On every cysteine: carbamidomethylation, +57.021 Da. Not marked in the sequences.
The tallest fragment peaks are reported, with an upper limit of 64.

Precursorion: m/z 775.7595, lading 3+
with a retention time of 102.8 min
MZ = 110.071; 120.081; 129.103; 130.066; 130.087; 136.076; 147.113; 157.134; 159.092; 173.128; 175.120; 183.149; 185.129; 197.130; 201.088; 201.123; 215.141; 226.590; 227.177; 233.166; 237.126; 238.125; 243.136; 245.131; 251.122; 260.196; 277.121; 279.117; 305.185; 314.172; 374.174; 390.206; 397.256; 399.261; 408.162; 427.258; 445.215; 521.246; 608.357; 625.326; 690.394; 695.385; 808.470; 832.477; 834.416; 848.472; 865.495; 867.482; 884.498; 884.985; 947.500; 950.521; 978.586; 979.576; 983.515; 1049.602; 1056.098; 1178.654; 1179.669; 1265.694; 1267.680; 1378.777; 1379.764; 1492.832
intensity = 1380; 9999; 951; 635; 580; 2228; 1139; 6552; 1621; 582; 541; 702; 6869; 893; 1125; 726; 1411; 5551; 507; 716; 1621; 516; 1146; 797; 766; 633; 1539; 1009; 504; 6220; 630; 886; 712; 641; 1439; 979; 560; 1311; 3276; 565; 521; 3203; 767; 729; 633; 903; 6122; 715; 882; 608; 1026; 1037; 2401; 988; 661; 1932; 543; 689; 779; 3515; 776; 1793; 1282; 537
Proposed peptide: LAELMFEILSEALGLSPNHLK
How sure: very strong
Next best: none
Modifications: none
Chemical formula: C106H173N25O31S
Calculated mass: 2324.2450 Da
Error: +5.0 ppm
Share of listed intensity explained: 76%
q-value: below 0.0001
Order not fixed by the main ion series: L1-A2, F6-E7, P17-N18
Explained peaks:
ion	m/z
imm. H	110.071
imm. F	120.081
y1-H2O	129.103
y1-NH3	130.087
y1	147.113
a2	157.134
int LS-CO	173.128
b2	185.129
int AE	201.088
int LS	201.123
int EL-CO	215.141
int IL	227.177
int EL	243.136
int LM	245.131
int MF-CO	251.122
y2	260.196
int FE	277.121
int MF	279.117
b3	314.172
int ELM	374.174
int FEI	390.206
y3	397.256
a4	399.261
int MFE	408.162
b4	427.258
int AELM	445.215
int ELMF	521.246
y5	608.357
y6	695.385
y7	808.470
b7	834.416
y8-NH3	848.472
y8	865.495
y16^2	884.498
b8	947.500
y9	978.586
y10	1049.602
y11	1178.654
y12	1265.694
y13	1378.777

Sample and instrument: The sample originates from Arabidopsis thaliana. Sample details: strain: Col-0; genotype: wild type; treatment: 15N metabolic labelling. Digestion of the proteins employed trypsin. Note that the data were acquired on Orbitrap Exploris 240 with HCD fragmentation.